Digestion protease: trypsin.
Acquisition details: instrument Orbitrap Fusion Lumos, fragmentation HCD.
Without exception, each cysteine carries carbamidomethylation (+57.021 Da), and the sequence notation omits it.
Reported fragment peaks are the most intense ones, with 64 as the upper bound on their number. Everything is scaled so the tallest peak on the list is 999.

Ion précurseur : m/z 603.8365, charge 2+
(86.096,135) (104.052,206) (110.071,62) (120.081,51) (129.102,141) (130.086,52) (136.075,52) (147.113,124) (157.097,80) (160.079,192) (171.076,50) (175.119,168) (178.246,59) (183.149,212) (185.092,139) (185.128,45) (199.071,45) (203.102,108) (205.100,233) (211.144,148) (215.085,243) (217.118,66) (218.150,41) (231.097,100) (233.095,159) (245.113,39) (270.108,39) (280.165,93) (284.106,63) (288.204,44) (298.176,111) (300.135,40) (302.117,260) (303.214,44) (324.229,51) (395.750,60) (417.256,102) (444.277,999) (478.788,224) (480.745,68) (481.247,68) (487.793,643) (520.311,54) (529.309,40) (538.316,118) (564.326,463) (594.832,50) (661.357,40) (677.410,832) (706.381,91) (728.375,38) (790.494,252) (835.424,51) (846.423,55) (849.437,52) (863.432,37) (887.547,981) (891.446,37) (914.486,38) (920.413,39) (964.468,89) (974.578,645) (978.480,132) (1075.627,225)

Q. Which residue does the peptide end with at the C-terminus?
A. Arginine, R.

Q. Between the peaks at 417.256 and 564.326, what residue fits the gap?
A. The interval measures 147.070 and matches phenylalanine (F), residue mass 147.068.

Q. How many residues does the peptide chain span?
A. 10 amino acid residues.

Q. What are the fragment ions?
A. 86.096 L/I immonium; 104.052 M immonium; 120.081 F immonium; 157.097 internal SP-CO; 175.119 y1; 183.149 internal PI-CO; 185.092 internal SP; 205.100 a2; 211.144 internal PI; 215.085 b2-H2O; 233.095 b2; 280.165 internal SPI-H2O; 298.176 internal SPI; 302.117 b3-H2O; 303.214 y2; 324.229 internal PIL; 395.750 y6^2; 417.256 y3; 444.277 y7^2; 478.788 y8-H2O^2; 487.793 y8^2; 529.309 y9-H2O^2; 538.316 y9^2; 564.326 y4; 594.832 parent-H2O^2; 677.410 y5; 790.494 y6; 887.547 y7; 974.578 y8; 1075.627 y9

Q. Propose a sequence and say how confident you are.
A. MTSPILFNKR - 99%

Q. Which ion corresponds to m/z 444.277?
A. m/z 444.277 is assigned as y7^2, that is, the last 7 residues (PILFNKR), charge 2+.

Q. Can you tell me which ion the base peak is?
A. Peak m/z 444.277 -> y7^2: the last 7 residues (PILFNKR), charge 2+.